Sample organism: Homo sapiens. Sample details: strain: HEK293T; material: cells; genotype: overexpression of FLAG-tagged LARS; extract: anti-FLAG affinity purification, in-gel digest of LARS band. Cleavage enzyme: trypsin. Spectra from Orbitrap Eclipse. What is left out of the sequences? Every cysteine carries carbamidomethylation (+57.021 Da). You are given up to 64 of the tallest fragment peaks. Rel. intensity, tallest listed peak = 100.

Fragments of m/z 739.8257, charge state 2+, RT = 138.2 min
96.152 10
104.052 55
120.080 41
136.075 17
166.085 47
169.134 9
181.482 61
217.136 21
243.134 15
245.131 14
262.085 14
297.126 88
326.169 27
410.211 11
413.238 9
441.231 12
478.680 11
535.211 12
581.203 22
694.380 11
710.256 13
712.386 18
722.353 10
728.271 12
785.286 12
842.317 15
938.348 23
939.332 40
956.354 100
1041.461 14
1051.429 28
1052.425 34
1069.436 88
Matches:
1) TCGFDFGGNIIMF - very strong, 99%
PTMs: only the fixed ones
Cleavages seen: 9 of 12
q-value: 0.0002
Neutral mass: 1477.637 Da
Specificity: one end was not made by the enzyme
Fragment matches:
b9 956.354
y2 297.126
b10 1069.436
Imm-M 104.052
y1 166.085
Imm-F 120.080
b9-NH3 939.332
b10-NH3 1052.425
b10-H2O 1051.429
b9-H2O 938.348
b5 581.203
int(IM-CO) 217.136
b8 842.317
b2 262.085
int(IM) 245.131
b6-H2O 710.256
b7 785.286
b6 728.271
y3 410.211